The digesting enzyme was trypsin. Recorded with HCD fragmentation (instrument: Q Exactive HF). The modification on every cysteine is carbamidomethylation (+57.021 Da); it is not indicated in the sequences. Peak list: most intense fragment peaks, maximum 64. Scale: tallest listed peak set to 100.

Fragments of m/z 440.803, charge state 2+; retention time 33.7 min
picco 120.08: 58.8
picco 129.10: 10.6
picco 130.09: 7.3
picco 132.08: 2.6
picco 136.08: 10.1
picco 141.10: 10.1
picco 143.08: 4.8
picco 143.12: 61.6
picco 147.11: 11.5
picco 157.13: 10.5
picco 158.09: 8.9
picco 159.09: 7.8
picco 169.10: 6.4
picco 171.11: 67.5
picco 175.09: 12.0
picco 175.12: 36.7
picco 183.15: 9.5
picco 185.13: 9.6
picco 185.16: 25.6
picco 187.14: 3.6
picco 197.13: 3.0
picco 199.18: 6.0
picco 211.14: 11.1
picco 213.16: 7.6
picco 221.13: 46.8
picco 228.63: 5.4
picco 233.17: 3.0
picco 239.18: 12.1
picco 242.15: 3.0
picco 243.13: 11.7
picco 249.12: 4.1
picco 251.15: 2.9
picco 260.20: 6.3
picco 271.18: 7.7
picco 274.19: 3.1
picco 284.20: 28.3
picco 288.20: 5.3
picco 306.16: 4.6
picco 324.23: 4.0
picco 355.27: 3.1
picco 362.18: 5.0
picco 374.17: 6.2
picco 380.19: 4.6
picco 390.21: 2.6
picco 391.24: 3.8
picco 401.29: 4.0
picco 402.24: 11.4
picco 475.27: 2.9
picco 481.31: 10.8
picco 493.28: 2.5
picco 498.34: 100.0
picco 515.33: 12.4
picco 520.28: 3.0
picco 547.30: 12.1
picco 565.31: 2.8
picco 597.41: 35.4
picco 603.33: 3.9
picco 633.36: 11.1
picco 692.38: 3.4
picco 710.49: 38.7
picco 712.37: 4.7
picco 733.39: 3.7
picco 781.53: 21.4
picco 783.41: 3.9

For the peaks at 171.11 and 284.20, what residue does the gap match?
The gap amounts to 113.09; the matching residue is leucine or isoleucine (L/I) at residue mass 113.08.

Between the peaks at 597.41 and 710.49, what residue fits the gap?
Here the gap is 113.08, a match for leucine or isoleucine (L/I) with its residue mass of 113.08.

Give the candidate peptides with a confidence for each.
VAIVPILR
Match confidence: 99%
Not ruled out: none

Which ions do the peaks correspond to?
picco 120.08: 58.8 none
picco 129.10: 10.6 none
picco 130.09: 7.3 none
picco 132.08: 2.6 none
picco 136.08: 10.1 none
picco 141.10: 10.1 none
picco 143.08: 4.8 none
picco 143.12: 61.6 a2
picco 147.11: 11.5 none
picco 157.13: 10.5 int(AI-CO)
picco 158.09: 8.9 y1-NH3
picco 159.09: 7.8 none
picco 169.10: 6.4 none
picco 171.11: 67.5 b2
picco 175.09: 12.0 none
picco 175.12: 36.7 y1
picco 183.15: 9.5 int(PI-CO)
picco 185.13: 9.6 int(AI)
picco 185.16: 25.6 int(IV-CO)
picco 187.14: 3.6 none
picco 197.13: 3.0 int(VP)
picco 199.18: 6.0 none
picco 211.14: 11.1 int(PI)
picco 213.16: 7.6 int(IV)
picco 221.13: 46.8 none
picco 228.63: 5.4 none
picco 233.17: 3.0 none
picco 239.18: 12.1 none
picco 242.15: 3.0 none
picco 243.13: 11.7 none
picco 249.12: 4.1 none
picco 251.15: 2.9 none
picco 260.20: 6.3 none
picco 271.18: 7.7 y2-NH3
picco 274.19: 3.1 none
picco 284.20: 28.3 b3
picco 288.20: 5.3 y2
picco 306.16: 4.6 none
picco 324.23: 4.0 int(PIL)
picco 355.27: 3.1 none
picco 362.18: 5.0 none
picco 374.17: 6.2 none
picco 380.19: 4.6 none
picco 390.21: 2.6 none
picco 391.24: 3.8 none
picco 401.29: 4.0 y3
picco 402.24: 11.4 none
picco 475.27: 2.9 none
picco 481.31: 10.8 y4-NH3
picco 493.28: 2.5 none
picco 498.34: 100.0 y4
picco 515.33: 12.4 none
picco 520.28: 3.0 none
picco 547.30: 12.1 none
picco 565.31: 2.8 none
picco 597.41: 35.4 y5
picco 603.33: 3.9 none
picco 633.36: 11.1 none
picco 692.38: 3.4 none
picco 710.49: 38.7 y6
picco 712.37: 4.7 none
picco 733.39: 3.7 none
picco 781.53: 21.4 y7
picco 783.41: 3.9 none
Looks chimeric with: ELHLQALIQVR (3+), giving b2 243.13, y2 274.19, b3 380.19, y3 402.24, b4 493.28, y4 515.33, b6 692.38